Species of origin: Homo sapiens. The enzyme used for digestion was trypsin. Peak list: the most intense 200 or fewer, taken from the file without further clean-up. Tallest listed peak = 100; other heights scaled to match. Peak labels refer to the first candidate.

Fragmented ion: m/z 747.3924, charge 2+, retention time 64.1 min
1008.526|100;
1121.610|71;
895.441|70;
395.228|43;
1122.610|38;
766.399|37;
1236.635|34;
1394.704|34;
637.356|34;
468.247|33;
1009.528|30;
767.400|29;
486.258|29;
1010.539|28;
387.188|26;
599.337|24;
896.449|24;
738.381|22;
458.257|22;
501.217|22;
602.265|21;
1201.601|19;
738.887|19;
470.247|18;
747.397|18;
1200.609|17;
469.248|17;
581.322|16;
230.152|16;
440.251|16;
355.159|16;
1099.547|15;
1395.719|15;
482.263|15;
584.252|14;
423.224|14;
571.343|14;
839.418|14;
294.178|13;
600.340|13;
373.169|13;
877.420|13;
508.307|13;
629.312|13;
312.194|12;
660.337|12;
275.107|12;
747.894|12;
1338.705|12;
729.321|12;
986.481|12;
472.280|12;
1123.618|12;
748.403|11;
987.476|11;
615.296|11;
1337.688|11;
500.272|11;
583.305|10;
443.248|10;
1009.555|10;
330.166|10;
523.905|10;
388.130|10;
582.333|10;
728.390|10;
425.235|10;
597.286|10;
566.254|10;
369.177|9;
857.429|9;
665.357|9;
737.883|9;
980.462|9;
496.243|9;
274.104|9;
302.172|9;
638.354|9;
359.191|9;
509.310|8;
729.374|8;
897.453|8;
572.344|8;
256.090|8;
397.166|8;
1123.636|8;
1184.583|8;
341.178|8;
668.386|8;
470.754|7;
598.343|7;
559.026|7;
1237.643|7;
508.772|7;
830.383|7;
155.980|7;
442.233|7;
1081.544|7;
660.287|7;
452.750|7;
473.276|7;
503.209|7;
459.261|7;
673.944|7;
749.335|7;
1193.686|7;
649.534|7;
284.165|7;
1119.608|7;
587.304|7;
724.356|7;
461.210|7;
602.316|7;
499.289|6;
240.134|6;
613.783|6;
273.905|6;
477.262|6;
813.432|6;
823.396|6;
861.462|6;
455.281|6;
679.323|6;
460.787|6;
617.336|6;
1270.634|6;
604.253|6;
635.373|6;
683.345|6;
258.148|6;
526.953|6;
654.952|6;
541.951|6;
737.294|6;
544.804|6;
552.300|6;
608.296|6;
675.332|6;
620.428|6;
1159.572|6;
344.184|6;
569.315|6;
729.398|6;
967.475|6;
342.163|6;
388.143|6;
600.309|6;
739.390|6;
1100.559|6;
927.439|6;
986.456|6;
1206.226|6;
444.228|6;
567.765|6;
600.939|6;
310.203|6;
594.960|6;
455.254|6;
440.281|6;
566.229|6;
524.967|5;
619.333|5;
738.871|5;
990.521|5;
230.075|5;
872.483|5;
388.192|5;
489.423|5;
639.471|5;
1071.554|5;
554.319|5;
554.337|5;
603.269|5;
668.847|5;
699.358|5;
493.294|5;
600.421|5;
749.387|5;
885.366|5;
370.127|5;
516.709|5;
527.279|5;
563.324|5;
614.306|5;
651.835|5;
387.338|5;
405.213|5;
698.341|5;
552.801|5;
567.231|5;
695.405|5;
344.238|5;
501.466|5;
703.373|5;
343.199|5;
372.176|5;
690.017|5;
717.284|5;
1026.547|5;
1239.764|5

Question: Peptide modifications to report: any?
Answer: No modification to report.

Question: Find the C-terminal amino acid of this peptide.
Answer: F = phenylalanine.

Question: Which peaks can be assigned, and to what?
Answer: y2+ = 294.178 | y3+ = 395.228 | y4+ = 508.307 | y5+ = 637.356 | y6+ = 766.399 | y7+ = 895.441 | y8+ = 1008.526 | y9+ = 1121.610 | y10+ = 1236.635 | y11+ = 1337.688 | y12+ = 1394.704 | b3+ = 258.148 | b4+ = 373.169 | b5+ = 486.258 | b6+ = 599.337 | b7+ = 728.390 | b8+ = 857.429 | b9+ = 986.481 | b10+ = 1099.547 | b11+ = 1200.609 | y6-NH3+ = 749.387 | y7-H2O+ = 877.420 | y8-H2O+ = 990.521 | y8-NH3++ = 496.243 | y9-H2O++ = 552.300 | y11-H2O++ = 660.337 | b3-H2O+ = 240.134 | b4-H2O+ = 355.159 | b5-H2O+ = 468.247 | b6-H2O+ = 581.322 | b8-H2O+ = 839.418 | b10-H2O+ = 1081.544 | a3+ = 230.152 | a6+ = 571.343 | a10+ = 1071.554 | p-H2O++ = 738.381 | p-NH3++ = 738.871 | p++ = 747.397 | int(GTD) = 274.104 | int(TDL) = 330.166 | int(EIT) = 344.184 | int(LEE) = 372.176 | int(GTDL) = 387.188 | int(TDLL) = 443.248 | int(EITK) = 472.280 | int(LEEE) = 501.217 | b5-H2O+ isotope = 469.248 | y4+ isotope = 509.310 | y9-H2O++ isotope = 552.801 | a6+ isotope = 572.344 | b6+ isotope = 600.340 | y5+ isotope = 638.354 | b7+ isotope = 729.398 | p-H2O++ isotope = 738.887 | p-H2O++ 2nd isotope = 739.390 | p++ isotope = 747.894 | y6+ isotope = 767.400 | y7+ isotope = 896.449 | y7+ 2nd isotope = 897.453 | b9+ isotope = 987.476 | y8+ isotope = 1009.528 | y8+ 2nd isotope = 1010.539 | b10+ isotope = 1100.559 | y9+ isotope = 1122.610 | y9+ 2nd isotope = 1123.618 | y10+ isotope = 1237.643 | y12+ isotope = 1395.719

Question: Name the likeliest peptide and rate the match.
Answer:
#1 VGTDLLEEEITKF	0.99